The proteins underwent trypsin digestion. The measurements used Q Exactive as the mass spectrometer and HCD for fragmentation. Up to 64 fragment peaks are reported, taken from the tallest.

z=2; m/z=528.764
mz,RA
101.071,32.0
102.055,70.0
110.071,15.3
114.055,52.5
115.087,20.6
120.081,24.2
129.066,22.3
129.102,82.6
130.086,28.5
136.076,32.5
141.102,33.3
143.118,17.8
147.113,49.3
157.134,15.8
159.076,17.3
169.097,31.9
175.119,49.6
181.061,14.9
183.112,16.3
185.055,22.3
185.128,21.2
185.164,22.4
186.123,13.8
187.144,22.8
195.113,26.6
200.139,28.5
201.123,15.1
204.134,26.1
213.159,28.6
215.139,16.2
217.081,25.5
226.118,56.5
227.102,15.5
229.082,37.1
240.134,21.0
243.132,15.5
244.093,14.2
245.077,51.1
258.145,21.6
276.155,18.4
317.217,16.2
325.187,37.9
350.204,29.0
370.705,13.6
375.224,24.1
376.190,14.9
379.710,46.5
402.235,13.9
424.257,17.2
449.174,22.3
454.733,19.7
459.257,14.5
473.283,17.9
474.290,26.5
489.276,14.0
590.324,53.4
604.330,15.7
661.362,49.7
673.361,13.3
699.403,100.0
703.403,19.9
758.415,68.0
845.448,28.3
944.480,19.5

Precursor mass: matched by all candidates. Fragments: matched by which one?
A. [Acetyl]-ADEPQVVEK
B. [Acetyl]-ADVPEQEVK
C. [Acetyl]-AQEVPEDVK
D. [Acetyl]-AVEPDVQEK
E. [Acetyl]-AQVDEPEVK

A, namely [Acetyl]-ADEPQVVEK. How many b and y ions match? 8 for A, 4 for B, 2 for C, 3 for D and 3 for E.

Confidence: 0.99
Annotation: 147.113 = y1, 276.155 = y2, 375.224 = y3, 474.290 = y4, 699.403 = y6, 350.204 = y6^2, 114.055 = b1, 229.082 = b2, 129.102 = y1-H2O, 130.086 = y1-NH3, 258.145 = y2-H2O, 325.187 = int(PQV), 424.257 = int(PQVV), 101.071 = imm. Q, 102.055 = imm. E